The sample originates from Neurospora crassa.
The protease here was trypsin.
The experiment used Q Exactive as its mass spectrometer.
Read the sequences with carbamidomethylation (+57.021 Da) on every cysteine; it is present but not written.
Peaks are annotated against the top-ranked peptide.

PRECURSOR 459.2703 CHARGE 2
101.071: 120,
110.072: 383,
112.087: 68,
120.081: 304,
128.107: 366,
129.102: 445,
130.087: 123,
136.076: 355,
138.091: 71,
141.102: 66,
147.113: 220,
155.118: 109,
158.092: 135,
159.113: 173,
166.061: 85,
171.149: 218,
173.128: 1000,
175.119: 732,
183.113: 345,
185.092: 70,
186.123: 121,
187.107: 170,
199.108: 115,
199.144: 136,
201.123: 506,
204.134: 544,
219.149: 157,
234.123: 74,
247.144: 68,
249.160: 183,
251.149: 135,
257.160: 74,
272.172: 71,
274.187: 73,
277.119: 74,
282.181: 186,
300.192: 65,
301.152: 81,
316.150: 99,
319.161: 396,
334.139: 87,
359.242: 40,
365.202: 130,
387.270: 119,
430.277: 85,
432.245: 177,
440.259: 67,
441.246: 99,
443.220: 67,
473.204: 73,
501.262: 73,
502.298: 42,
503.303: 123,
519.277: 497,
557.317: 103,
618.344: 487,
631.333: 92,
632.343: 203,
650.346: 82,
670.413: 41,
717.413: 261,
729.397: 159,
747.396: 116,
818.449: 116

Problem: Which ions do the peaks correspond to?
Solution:
147.113: y1+ +K
204.134: y2+ +G
319.161: y3+ +D
432.245: y4+ +L
519.277: y5+ +S
618.344: y6+ +V
717.413: y7+ +V
201.123: b2+ +VT
300.192: b3+ +V
129.102: y1-H2O+
130.087: y1-NH3+
186.123: y2-H2O+
187.107: y2-NH3+
301.152: y3-H2O+
501.262: y5-H2O+
183.113: b2-H2O+
282.181: b3-H2O+
173.128: a2+
171.149: internal VV-CO
199.144: internal VV
316.150: internal SLD

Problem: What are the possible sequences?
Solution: VTVVSLDGK - 0.99

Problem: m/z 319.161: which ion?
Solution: m/z 319.161: y3+, the last 3 residues (DGK), charge 1+.

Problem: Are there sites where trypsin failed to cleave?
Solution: None were missed.